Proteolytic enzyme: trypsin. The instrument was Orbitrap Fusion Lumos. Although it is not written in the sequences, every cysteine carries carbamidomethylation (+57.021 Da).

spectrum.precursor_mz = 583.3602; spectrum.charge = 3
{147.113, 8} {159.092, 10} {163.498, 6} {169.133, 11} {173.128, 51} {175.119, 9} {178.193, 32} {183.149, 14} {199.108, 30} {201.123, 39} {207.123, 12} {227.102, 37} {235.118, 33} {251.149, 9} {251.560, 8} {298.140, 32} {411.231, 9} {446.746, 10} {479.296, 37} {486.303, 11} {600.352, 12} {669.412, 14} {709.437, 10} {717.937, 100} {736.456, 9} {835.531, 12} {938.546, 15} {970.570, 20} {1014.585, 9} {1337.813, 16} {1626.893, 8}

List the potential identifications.
SLIPPILTTLVNPNKK
Match probability: 0.99

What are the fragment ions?
147.11 = y1+, 173.13 = a2+, 201.12 = b2+, 486.30 = y4+, 600.35 = y5+, 669.41 = y12++, 717.94 = y13++, 835.53 = b8+, 1014.59 = y9+, 1337.81 = y12+

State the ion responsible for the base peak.
m/z 717.937 is labelled y13++, which refers to the last 13 residues (PPILTTLVNPNKK), charge 2+.

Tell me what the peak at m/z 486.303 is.
Peak at m/z 486.303, assigned y4+: the last 4 residues (PNKK), charge 1+.

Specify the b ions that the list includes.
b2 and b8.

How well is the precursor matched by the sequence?
m/z (calc) = 583.3609; error = -1.1 ppm.